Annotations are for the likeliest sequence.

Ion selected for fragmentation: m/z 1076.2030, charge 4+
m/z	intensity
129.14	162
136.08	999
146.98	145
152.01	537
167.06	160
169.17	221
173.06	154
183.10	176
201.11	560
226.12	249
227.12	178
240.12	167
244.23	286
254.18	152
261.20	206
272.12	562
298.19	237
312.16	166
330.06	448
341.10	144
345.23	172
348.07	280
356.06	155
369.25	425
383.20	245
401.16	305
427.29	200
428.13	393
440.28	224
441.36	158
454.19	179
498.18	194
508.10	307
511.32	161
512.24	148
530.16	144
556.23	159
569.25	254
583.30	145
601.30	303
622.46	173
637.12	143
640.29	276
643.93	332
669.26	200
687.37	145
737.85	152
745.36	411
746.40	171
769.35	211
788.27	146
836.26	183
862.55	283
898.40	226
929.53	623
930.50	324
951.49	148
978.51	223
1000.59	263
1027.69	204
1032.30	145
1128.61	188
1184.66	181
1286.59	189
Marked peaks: no ion series assigned
Suggested sequence: unassigned

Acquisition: The biological material was derived from Mus musculus. The instrument used was Orbitrap Fusion Lumos. The fragment scans are low resolution (about ±0.5 m/z).